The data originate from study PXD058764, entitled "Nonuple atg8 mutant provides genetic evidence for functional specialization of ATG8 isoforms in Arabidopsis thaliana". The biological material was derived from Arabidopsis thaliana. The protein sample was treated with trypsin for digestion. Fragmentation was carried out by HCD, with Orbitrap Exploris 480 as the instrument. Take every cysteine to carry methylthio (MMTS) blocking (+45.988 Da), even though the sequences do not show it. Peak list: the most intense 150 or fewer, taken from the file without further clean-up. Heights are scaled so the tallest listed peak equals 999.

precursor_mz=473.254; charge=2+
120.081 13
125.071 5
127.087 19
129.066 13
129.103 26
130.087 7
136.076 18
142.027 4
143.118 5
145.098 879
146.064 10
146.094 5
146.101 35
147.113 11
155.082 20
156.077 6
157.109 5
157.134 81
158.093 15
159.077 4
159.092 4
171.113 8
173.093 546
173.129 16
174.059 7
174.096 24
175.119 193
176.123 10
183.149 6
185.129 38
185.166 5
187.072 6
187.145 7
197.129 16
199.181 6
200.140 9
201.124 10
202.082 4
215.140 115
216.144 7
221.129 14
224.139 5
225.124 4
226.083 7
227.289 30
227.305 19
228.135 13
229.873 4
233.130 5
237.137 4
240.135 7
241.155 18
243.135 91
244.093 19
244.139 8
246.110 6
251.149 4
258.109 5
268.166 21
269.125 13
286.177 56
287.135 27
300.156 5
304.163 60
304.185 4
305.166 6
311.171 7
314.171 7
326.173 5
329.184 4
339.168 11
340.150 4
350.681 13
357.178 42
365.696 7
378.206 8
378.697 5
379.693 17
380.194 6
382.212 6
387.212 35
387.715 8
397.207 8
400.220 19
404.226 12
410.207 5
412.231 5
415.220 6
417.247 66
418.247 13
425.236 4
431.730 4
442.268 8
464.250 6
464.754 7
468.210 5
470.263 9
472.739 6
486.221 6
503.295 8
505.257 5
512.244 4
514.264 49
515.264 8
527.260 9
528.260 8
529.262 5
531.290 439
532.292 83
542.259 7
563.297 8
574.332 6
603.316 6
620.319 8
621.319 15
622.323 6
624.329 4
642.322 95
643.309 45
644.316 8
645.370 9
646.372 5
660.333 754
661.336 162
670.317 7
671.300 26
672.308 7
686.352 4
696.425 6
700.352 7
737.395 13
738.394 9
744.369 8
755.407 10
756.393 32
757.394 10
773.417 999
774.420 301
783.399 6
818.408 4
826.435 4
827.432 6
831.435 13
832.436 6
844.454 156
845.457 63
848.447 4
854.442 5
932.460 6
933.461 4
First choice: TALENLER, very strong
Calculated monoisotopic mass: 944.4927 Da; Explained intensity: 88%; Bond coverage: 7 of 7
Fragment matches:
175.119,y1
304.163,y2
417.247,y3
531.290,y4
660.333,y5
773.417,y6
387.212,y6²⁺
844.454,y7
173.093,b2
286.177,b3
415.220,b4
157.109,y1-H2O
158.093,y1-NH3
287.135,y2-NH3
400.220,y3-NH3
514.264,y4-NH3
642.322,y5-H2O
643.309,y5-NH3
755.407,y6-H2O
756.393,y6-NH3
378.206,y6-H2O²⁺
378.697,y6-NH3²⁺
827.432,y7-NH3
155.082,b2-H2O
268.166,b3-H2O
397.207,b4-H2O
145.098,a2
464.250,parent-H2O²⁺
157.134,int. AL-CO
185.129,int. AL
200.140,int. NL-CO
215.140,int. LE-CO
225.124,int. LE-H2O
226.083,int. EN-H2O
228.135,int. NL
243.135,int. LE
244.093,int. EN
314.171,int. ALE
339.168,int. LEN-H2O
357.178,int. LEN
470.263,int. LENL
486.221,int. ENLE
146.101,a2+i
174.096,b2+i
176.123,y1+i
216.144,int. LE-CO+i
244.139,int. LE+i
305.166,y2+i
387.715,y6²⁺+i
418.247,y3+i
464.754,parent-H2O²⁺+i
515.264,y4-NH3+i
532.292,y4+i
644.316,y5-NH3+i
661.336,y5+i
757.394,y6-NH3+i
774.420,y6+i
845.457,y7+i